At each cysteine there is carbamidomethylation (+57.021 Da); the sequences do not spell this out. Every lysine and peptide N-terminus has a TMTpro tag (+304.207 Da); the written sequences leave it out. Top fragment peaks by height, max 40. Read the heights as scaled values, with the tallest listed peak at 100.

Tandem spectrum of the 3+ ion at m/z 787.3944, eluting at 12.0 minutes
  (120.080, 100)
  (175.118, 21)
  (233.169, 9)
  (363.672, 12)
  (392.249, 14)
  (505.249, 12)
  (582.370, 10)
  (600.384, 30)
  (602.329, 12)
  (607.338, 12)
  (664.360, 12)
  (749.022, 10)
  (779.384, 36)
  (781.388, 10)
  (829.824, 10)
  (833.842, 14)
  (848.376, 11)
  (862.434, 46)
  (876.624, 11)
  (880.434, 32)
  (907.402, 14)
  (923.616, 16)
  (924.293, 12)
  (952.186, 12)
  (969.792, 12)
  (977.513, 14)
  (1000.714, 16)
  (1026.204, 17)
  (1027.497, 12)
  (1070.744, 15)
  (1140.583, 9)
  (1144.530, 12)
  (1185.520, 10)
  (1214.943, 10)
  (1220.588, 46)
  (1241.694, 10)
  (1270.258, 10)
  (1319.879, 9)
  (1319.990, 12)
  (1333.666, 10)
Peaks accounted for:
120.08 → immonium F
862.43 → b6-H2O
1220.59 → y11
779.38 → b5
880.43 → b6
600.38 → y5
175.12 → y1
392.25 → b1
977.51 → y8
1027.50 → b7
607.34 → b3
664.36 → b4
781.39 → precursor-H2O³⁺
1333.67 → y12
1140.58 → b8
Peptide candidates:
1. STNGDTFLGGEDFDQALLR (confidence 99%)
Molecular formula: C96[13C]7H159N25[15N]2O36
Monoisotopic mass: 2359.1617 Da
From protein: Stress-70 protein, mitochondrial (HSPA9, P38646)
Protein positions: 266-284
Order taken from the database: T2-N3, G9-E11, D12-D14, Q15-L18

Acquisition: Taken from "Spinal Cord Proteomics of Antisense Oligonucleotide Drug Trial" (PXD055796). The sample originates from Homo sapiens. The sample: run type: fraction series; material: spinal cord tissue; extract: high-pH reversed-phase peptide fraction; fraction: 57. The protein sample was treated with trypsin for digestion. Setup: Orbitrap Astral, HCD.